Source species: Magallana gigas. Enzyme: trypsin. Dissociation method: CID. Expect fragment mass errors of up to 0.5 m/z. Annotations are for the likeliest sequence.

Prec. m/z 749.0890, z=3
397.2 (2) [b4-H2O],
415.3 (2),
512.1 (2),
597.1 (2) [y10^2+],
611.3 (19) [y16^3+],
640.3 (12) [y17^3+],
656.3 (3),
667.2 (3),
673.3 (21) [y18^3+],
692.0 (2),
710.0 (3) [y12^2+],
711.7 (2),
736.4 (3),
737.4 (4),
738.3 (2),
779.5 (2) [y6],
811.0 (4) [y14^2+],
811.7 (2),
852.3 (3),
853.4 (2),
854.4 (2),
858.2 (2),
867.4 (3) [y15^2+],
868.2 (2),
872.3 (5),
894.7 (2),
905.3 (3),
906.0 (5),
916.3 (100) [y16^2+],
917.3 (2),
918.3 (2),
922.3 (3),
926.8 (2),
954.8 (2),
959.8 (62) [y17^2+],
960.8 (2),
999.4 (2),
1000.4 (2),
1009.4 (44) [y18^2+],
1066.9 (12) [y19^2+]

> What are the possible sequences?
LDVSPISDIIGIKDKETFVR (99%)

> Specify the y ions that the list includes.
y6, y10, y12, y14, y15, y16, y17, y18 and y19.

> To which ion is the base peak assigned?
The peak at m/z 916.3 is y16^2+: the last 16 residues (PISDIIGIKDKETFVR), charge 2+.

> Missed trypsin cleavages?
Cleavage did not occur after K13 and K15; the total is 2.